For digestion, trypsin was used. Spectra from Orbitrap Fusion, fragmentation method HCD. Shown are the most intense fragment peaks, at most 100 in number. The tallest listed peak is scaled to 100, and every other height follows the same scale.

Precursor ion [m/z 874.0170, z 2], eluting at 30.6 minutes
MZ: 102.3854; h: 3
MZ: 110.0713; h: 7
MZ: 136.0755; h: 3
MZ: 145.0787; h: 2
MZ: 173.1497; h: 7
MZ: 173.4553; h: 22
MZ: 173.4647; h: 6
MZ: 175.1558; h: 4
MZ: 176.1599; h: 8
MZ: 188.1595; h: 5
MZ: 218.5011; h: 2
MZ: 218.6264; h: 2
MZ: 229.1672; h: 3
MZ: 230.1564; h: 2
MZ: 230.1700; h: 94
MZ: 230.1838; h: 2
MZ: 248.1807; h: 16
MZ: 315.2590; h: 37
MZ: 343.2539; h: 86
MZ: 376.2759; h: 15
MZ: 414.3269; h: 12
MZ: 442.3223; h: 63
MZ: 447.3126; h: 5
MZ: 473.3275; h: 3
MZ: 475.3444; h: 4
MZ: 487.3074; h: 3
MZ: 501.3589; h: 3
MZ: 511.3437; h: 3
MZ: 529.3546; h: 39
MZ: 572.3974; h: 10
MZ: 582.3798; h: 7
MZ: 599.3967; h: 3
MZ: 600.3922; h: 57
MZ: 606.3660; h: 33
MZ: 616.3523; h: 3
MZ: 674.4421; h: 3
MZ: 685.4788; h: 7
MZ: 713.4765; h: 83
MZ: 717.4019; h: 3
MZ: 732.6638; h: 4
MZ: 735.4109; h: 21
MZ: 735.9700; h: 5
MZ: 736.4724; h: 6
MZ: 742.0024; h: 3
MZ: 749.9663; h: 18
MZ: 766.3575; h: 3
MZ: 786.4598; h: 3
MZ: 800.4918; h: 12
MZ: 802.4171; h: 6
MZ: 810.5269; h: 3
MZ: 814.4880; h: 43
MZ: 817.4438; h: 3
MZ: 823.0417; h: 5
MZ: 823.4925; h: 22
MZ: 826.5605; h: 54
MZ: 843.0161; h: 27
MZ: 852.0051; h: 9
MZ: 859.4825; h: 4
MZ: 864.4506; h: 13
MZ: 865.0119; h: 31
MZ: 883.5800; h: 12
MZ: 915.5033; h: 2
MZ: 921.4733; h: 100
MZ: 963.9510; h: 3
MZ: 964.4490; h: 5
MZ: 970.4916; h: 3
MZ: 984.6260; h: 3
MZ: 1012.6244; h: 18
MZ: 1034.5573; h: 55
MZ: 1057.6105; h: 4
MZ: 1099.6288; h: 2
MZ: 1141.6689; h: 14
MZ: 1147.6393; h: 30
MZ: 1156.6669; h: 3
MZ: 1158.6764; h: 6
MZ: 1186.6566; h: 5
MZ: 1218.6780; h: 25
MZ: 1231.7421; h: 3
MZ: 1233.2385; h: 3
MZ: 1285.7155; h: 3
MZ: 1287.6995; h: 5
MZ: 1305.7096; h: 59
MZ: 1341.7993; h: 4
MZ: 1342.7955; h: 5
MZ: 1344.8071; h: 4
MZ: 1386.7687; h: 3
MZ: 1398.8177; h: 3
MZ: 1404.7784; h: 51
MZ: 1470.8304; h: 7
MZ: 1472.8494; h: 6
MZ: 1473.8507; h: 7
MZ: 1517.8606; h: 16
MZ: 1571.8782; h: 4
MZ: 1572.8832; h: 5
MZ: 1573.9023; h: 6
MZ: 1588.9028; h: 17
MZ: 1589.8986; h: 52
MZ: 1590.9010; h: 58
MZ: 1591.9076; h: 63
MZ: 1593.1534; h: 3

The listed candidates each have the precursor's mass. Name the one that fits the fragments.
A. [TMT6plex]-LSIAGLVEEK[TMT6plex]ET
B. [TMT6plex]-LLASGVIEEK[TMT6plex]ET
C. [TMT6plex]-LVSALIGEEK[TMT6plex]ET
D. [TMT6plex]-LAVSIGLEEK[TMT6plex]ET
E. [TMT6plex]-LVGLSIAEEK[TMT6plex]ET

Option C.

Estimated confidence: very high
Assignments: 606.3660 y3 | 735.4109 y4 | 864.4506 y5 | 921.4733 y6 | 1034.5573 y7 | 1147.6393 y8 | 1218.6780 y9 | 1305.7096 y10 | 1404.7784 y11 | 343.2539 b1 | 442.3223 b2 | 529.3546 b3 | 600.3922 b4 | 713.4765 b5 | 826.5605 b6 | 883.5800 b7 | 1012.6244 b8 | 1141.6689 b9 | 749.9663 b10^2+ | 814.4880 b11^2+ | 717.4019 y4-H2O | 1287.6995 y10-H2O | 1386.7687 y11-H2O | 511.3437 b3-H2O | 582.3798 b4-H2O | 315.2590 a1 | 414.3269 a2 | 501.3589 a3 | 572.3974 a4 | 685.4788 a5 | 984.6260 a8 | 865.0119 parent-H2O^2+ | 487.3074 int(EK[TMT6plex]) | 616.3523 int(EEK[TMT6plex]) | 230.1700 whole tag